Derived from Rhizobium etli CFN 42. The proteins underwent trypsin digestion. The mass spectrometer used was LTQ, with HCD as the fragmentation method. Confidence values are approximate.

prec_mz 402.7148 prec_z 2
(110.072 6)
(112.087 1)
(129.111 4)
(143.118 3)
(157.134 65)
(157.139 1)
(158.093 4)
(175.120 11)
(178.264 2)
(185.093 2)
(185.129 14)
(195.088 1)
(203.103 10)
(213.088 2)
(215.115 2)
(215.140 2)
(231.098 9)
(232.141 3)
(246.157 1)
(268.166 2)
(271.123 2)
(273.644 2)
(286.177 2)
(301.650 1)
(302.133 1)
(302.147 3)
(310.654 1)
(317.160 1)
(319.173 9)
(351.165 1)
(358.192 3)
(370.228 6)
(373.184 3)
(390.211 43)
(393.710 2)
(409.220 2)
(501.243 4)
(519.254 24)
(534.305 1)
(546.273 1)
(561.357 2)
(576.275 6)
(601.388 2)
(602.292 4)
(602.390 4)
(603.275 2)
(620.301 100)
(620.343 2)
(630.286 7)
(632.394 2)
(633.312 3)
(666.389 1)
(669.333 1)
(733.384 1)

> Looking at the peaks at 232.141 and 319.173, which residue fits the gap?
Observed difference: 87.032. Matching residue: serine (S). Residue mass: 87.032.

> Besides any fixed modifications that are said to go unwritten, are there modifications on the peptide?
The answer is no.

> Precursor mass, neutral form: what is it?
Multiplying (m/z − 1.00728) by 2 gives a neutral mass of 803.415 Da.

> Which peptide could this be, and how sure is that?
AITEASGR (99%)

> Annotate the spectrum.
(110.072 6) [unknown]
(112.087 1) [immonium R-NH3]
(129.111 4) [unknown]
(143.118 3) [unknown]
(157.134 65) [a2+]
(157.139 1) [unknown]
(158.093 4) [y1-NH3+]
(175.120 11) [y1+]
(178.264 2) [unknown]
(185.093 2) [unknown]
(185.129 14) [b2+]
(195.088 1) [unknown]
(203.103 10) [int(TE-CO)]
(213.088 2) [int(TE-H2O)]
(215.115 2) [y2-NH3+]
(215.140 2) [int(IT)]
(231.098 9) [int(TE)]
(232.141 3) [y2+]
(246.157 1) [unknown]
(268.166 2) [b3-H2O+]
(271.123 2) [unknown]
(273.644 2) [unknown]
(286.177 2) [b3+]
(301.650 1) [y6-H2O++]
(302.133 1) [int(TEA)]
(302.147 3) [y3-NH3+]
(310.654 1) [y6++]
(317.160 1) [unknown]
(319.173 9) [y3+]
(351.165 1) [unknown]
(358.192 3) [y7-H2O++]
(370.228 6) [unknown]
(373.184 3) [y4-NH3+]
(390.211 43) [y4+]
(393.710 2) [parent-H2O++]
(409.220 2) [unknown]
(501.243 4) [y5-H2O+]
(519.254 24) [y5+]
(534.305 1) [unknown]
(546.273 1) [unknown]
(561.357 2) [unknown]
(576.275 6) [unknown]
(601.388 2) [unknown]
(602.292 4) [y6-H2O+]
(602.390 4) [unknown]
(603.275 2) [y6-NH3+]
(620.301 100) [y6+]
(620.343 2) [unknown]
(630.286 7) [unknown]
(632.394 2) [unknown]
(633.312 3) [unknown]
(666.389 1) [unknown]
(669.333 1) [unknown]
(733.384 1) [y7+]

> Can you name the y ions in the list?
y1, y2, y3, y4, y5, y6 and y7.